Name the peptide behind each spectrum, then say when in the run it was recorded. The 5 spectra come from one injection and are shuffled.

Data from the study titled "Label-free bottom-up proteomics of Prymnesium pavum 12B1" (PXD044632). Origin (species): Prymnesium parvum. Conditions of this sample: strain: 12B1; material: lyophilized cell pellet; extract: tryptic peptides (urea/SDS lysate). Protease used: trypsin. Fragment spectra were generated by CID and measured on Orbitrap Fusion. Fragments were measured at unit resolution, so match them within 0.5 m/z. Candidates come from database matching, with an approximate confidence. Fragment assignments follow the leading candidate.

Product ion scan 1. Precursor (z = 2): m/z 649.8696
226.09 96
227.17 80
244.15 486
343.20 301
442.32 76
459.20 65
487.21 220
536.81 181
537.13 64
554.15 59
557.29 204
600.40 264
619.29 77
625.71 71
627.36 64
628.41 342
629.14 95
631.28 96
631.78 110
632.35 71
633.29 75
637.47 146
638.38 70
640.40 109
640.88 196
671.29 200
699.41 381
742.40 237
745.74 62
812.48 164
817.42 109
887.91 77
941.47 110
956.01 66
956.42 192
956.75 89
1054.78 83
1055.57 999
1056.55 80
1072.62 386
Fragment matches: 226.09 (y2-H2O), 244.15 (y2), 343.20 (y3), 442.32 (y4), 459.20 (a4), 487.21 (b4), 536.81 (y10²⁺), 557.29 (y5), 600.40 (b5), 628.41 (y6), 640.88 (p-H2O²⁺), 671.29 (b6), 699.41 (y7), 742.40 (b7), 812.48 (y8), 941.47 (y9), 956.42 (b9), 1055.57 (b10), 1056.55 (b10 iso1), 1072.62 (y10)
Best candidate: IIMELAADVVPK - very strong
tR = 96.8 min

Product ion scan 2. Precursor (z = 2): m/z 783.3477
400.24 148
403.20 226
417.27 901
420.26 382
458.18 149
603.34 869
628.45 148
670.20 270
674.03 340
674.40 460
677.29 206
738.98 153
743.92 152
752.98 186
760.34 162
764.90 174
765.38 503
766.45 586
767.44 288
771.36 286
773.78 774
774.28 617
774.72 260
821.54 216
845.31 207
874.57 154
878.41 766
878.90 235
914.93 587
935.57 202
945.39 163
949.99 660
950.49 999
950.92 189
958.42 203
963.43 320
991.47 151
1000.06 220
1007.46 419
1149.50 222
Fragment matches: 400.24 (y4-NH3), 417.27 (y4), 458.18 (b5), 603.34 (y5), 670.20 (b7-H2O or y12²⁺), 674.40 (y6), 774.28 (p-H2O²⁺), 821.54 (y7), 878.41 (y8), 945.39 (b10-H2O), 963.43 (b10), 1007.46 (y9), 1149.50 (b11)
Best candidate: GLGDDTEGFAWGGQR - very strong
tR = 85.8 min

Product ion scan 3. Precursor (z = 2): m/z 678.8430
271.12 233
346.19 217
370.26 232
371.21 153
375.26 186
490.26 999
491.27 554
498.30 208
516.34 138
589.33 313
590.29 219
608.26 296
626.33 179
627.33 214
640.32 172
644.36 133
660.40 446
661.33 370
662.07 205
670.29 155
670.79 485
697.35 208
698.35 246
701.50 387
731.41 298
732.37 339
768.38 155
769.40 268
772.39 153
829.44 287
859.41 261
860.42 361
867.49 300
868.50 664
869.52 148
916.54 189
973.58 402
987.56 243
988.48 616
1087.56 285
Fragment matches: 271.12 (b3), 370.26 (b4), 375.26 (y3), 490.26 (y4), 498.30 (b5), 589.33 (y5), 608.26 (b6-H2O or y11²⁺), 626.33 (b6), 660.40 (y6), 670.79 (p-NH3²⁺), 697.35 (b7), 731.41 (y7), 768.38 (b8), 859.41 (y8), 867.49 (b9), 987.56 (y9)
Best candidate: AAQVQQAAVDAER - very strong
tR = 34.9 min

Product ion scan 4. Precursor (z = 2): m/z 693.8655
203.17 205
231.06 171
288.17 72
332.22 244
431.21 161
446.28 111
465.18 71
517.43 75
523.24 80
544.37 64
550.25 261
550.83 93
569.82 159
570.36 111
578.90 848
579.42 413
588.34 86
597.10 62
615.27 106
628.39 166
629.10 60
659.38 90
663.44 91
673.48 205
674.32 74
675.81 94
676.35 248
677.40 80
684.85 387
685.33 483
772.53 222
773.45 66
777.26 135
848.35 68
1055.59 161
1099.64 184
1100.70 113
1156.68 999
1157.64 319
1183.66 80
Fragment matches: 203.17 (a2), 231.06 (b2), 288.17 (b3), 332.22 (y4), 431.21 (y5), 544.37 (y6), 550.25 (y11²⁺), 569.82 (y12-H2O²⁺), 578.90 (y12²⁺), 615.27 (b6), 628.39 (y13²⁺), 673.48 (y7), 674.32 (y7 iso1), 685.33 (p-H2O²⁺), 772.53 (y8), 773.45 (y8 iso1), 1055.59 (b10), 1099.64 (y11), 1100.70 (y11 iso1), 1156.68 (y12), 1157.64 (y12 iso1), 1183.66 (b12)
Best candidate: MVGPTEVELVGAGK - very strong
tR = 76.9 min

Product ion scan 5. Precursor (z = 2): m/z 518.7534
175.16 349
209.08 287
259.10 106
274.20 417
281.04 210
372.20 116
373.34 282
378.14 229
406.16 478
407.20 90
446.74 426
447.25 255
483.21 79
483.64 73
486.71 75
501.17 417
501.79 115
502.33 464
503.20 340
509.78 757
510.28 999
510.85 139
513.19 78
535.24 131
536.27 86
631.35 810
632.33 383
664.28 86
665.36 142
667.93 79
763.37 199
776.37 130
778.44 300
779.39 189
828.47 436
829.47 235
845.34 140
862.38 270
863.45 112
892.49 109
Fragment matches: 175.16 (y1), 259.10 (b3), 274.20 (y2), 373.34 (y3), 406.16 (b4), 407.20 (b4 iso1), 446.74 (y7²⁺), 502.33 (y4), 509.78 (p-H2O²⁺), 535.24 (b5), 631.35 (y5), 632.33 (y5 iso1), 664.28 (b6), 763.37 (b7), 778.44 (y6), 779.39 (y6 iso1), 845.34 (b8-NH3), 862.38 (b8), 863.45 (b8 iso1), 892.49 (y7)
Best candidate: GSNFEEVVR - very strong
tR = 50.3 min